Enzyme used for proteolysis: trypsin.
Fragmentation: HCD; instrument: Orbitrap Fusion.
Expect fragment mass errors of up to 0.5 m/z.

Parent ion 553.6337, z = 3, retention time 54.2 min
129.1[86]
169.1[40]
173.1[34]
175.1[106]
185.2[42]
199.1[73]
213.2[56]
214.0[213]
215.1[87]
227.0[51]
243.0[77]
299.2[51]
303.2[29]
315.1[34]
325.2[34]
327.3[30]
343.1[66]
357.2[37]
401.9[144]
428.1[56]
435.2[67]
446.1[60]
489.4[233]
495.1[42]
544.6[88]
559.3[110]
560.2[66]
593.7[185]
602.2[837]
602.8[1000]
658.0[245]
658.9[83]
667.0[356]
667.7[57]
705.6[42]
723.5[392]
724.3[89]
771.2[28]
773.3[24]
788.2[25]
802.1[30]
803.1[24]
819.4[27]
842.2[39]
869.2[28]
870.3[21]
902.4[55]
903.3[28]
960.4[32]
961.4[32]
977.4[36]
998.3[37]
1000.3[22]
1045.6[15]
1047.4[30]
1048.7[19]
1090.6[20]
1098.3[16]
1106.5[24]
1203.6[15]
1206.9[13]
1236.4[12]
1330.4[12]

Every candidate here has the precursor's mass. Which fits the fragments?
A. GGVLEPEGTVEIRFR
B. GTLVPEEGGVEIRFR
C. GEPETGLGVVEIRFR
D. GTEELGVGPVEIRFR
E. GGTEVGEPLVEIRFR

Answer: A, GGVLEPEGTVEIRFR. Tally of matched b and y ions: 12 for A, 2 for B, 3 for C, 2 for D and 4 for E.

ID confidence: 99%
Peak assignments: y(1) 175.1, y(6) 819.4, y(8) 977.4, y(8)^2 489.4, y(9) 1106.5, y(10) 1203.6, y(10)^2 602.8, y(10)^3 401.9, y(11)^2 667.0, y(12)^2 723.5, b(3) 214.0, b(4) 327.3, y(9)-H2O^2 544.6, y(11)-H2O^2 658.0, a(4) 299.2, y(10)-H2O^2 or y(10)-NH3^2 593.7